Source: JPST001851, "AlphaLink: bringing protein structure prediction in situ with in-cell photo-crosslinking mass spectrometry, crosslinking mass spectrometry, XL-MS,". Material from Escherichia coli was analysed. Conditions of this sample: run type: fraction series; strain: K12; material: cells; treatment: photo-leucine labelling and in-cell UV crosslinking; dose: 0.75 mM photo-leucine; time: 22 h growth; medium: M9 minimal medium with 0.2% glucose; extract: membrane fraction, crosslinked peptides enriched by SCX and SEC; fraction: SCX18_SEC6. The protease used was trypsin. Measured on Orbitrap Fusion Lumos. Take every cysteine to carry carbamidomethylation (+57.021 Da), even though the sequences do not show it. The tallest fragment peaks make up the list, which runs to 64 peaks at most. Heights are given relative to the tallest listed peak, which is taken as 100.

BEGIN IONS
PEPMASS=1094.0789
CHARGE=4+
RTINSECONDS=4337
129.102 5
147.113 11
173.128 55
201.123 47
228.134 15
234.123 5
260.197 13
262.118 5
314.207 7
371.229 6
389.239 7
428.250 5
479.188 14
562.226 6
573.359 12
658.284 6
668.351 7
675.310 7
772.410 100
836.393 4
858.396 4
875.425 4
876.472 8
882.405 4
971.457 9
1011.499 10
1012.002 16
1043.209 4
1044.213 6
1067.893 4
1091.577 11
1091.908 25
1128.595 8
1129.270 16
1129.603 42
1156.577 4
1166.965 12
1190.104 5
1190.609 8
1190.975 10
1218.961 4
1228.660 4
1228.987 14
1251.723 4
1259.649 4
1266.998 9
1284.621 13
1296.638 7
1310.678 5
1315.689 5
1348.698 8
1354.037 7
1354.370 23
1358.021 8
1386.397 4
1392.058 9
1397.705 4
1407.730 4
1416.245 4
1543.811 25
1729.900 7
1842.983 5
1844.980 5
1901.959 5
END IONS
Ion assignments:
147.113 y1 +K
260.197 y2 +L
389.239 y3 +E
573.359 y5 +AL
876.472 y8 +STD
1011.499 y17++
1190.104 y20++ +PFI
1310.678 y22++ +QL
1044.213 y27+++
1067.893 y28+++ +A
1091.577 y29+++ +A
1129.270 y30+++ +I
1166.965 y31+++ +I
1228.660 y33+++ +NA
1266.998 y34+++ +D
1354.037 y36+++ +NF
201.123 b2 +TV
314.207 b3 +I
428.250 b4 +N
875.425 b8
1543.811 b15
772.410 b15++
129.102 y1-H2O
371.229 y3-H2O
858.396 b8-NH3
173.128 a2
228.134 internal IN
234.123 internal NF-CO
262.118 internal NF
479.188 internal PHED
668.351 internal PRIWD
1012.002 y17++ isotope
1091.908 y29+++ isotope
1129.603 y30+++ isotope
1190.609 y20++ isotope
1228.987 y33+++ isotope
1354.370 y36+++ isotope
Peptide: TVINFDNAIIAAGSRPIQLPFIPHEDPRIWDSTDALELK [confident]
Molecular formula: C199H310N52O59 | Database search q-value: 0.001 | Protein match: Dihydrolipoyl dehydrogenase (lpdA, P0A9P2) | Protein positions: 134-172 | Organism: Escherichia coli